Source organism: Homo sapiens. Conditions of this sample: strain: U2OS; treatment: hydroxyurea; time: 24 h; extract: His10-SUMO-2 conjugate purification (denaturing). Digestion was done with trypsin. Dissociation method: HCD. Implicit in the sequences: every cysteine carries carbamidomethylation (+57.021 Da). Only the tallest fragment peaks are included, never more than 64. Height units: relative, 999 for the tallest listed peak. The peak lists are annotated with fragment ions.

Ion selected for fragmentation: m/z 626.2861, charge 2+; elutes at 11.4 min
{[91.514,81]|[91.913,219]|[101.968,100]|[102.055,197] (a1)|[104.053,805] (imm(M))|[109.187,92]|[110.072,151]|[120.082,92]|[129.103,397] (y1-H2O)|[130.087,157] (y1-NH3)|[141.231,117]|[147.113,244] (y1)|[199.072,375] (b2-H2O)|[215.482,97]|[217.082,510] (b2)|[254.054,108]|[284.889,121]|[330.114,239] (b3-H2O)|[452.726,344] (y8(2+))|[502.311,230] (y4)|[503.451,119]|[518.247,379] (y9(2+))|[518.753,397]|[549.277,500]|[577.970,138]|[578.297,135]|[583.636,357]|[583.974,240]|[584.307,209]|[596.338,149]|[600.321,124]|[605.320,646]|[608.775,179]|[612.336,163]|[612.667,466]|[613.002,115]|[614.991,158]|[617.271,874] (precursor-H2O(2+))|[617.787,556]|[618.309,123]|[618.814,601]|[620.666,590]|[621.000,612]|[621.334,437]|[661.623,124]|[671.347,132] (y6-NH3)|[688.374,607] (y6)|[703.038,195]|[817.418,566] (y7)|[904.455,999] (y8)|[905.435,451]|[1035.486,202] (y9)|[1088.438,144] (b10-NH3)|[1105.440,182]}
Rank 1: ESMSEADRAQK
Estimated probability: 99%
Modified residues: none
Molecular formula: C48H82N16O21S
Calculated mass: 1250.5561 Da
Mass error: +1.2 ppm
Matched intensity: 45%
Protein: Histone-lysine N-methyltransferase EHMT1 (EHMT1, Q9H9B1)
Residues: 380-390
Organism: Homo sapiens
Precursor neutral mass: 1250.558 Da